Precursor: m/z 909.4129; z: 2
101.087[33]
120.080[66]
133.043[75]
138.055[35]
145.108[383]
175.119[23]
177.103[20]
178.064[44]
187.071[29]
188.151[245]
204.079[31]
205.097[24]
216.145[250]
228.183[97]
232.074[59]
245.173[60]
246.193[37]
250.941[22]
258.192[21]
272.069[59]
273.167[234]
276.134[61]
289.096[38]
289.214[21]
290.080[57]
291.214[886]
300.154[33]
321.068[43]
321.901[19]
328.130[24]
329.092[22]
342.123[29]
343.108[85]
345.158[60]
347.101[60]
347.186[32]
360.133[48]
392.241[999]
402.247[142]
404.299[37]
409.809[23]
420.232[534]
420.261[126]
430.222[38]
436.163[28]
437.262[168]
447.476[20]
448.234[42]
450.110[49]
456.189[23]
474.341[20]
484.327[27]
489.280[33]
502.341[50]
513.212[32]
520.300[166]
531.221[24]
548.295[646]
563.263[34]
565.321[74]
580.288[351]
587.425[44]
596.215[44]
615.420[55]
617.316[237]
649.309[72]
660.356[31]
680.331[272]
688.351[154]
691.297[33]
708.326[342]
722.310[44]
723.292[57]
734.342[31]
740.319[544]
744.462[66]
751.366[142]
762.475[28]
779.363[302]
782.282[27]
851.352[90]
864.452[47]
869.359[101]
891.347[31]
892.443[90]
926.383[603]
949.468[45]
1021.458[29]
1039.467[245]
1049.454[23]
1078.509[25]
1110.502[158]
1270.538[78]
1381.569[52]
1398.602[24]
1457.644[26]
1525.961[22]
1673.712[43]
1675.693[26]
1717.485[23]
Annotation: {"y1": 291.21, "y2": 420.26, "y3": 580.29, "y4": 740.32, "y5": 869.36, "y6": 926.38, "y7": 1039.47, "y8": 1110.50, "y9": 1270.54, "y10": 1398.60, "b1": 216.15, "b2": 273.17, "b3": 420.23, "b4": 548.30, "b5": 708.33, "b6": 779.36, "b7": 892.44, "b8": 949.47, "b9": 1078.51, "y2-H2O": 402.25, "y3-NH3": 563.26, "y4-H2O": 722.31, "y4-NH3": 723.29, "y5-H2O": 851.35, "y7-H2O": 1021.46, "b5-NH3": 691.30, "a1": 188.15, "a2": 245.17, "a3": 392.24, "a4": 520.30, "a5": 680.33, "a6": 751.37, "a7": 864.45, "GF-CO internal": 177.10, "GE internal": 187.07, "C(cam)A-CO internal": 204.08, "GF internal": 205.10, "C(cam)A internal": 232.07, "EC(cam)-H2O internal": 272.07, "FQ internal": 276.13, "QC(cam) internal": 289.10, "EC(cam) internal": 290.08, "LGE internal": 300.15, "C(cam)C(cam) internal": 321.07, "GEC(cam)-H2O internal": 329.09, "C(cam)AL internal": 345.16, "GEC(cam) internal": 347.10, "QC(cam)A internal": 360.13, "FQC(cam) internal": 436.16, "EC(cam)C(cam) internal": 450.11, "imm(F)": 120.08, "imm(C(cam))": 133.04, "whole tag": 145.11}
Match: (itraq4)-AGFQC(cam)ALGEC(cam)C(cam)EK(itraq4) (confidence 0.99)
Elemental formula: C69[13C]6H120N20[15N]2O24S3
Monoisotopic mass: 1816.8150 Da
Explained intensity: 81%
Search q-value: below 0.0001
Source protein: Disintegrin and metalloproteinase domain-containing protein 28 (Adam28, Q9JLN6)
Position in protein: 446-458

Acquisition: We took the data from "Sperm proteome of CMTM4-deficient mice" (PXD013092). Organism(s): Mus musculus. Recorded for this sample: material: sperm; itraq mix: Cmtm4 knockout and wild type. The digest was prepared with trypsin. The mass spectrometer was Q Exactive.